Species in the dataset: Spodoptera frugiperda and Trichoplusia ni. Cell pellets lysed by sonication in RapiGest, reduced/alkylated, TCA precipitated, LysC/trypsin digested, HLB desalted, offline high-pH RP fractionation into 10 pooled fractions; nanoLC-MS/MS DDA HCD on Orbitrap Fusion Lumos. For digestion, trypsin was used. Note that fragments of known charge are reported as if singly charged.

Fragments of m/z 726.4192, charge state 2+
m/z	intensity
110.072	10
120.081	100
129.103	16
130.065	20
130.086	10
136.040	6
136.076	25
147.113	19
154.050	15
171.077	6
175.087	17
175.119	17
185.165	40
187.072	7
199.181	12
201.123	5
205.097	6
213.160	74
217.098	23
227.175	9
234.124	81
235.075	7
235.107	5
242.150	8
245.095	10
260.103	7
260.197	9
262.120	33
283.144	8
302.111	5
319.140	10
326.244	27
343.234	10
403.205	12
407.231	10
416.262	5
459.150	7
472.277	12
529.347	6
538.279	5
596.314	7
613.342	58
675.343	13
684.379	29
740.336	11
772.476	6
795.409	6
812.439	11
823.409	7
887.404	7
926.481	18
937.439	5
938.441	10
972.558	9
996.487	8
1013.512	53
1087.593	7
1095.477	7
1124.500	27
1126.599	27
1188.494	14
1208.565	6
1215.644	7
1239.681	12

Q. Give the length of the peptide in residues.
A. Number of residues: 14.

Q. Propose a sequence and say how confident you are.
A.
- LVILSNQAPIGNGR (prob. 99%)

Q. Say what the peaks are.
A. 175.119 [y1], 403.205 [y4], 613.342 [y6], 684.379 [y7], 812.439 [y8], 926.481 [y9], 1013.512 [y10], 1126.599 [y11], 1239.681 [y12], 213.160 [b2], 326.244 [b3], 596.314 [y6-NH3], 795.409 [y8-NH3], 996.487 [y10-NH3], 185.165 [a2]

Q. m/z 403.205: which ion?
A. Peak at m/z 403.205, assigned y4: the last 4 residues (GNGR), charge 1+.

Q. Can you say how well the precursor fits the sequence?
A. The theoretical m/z is 726.4201, which gives an error of -1.2 ppm.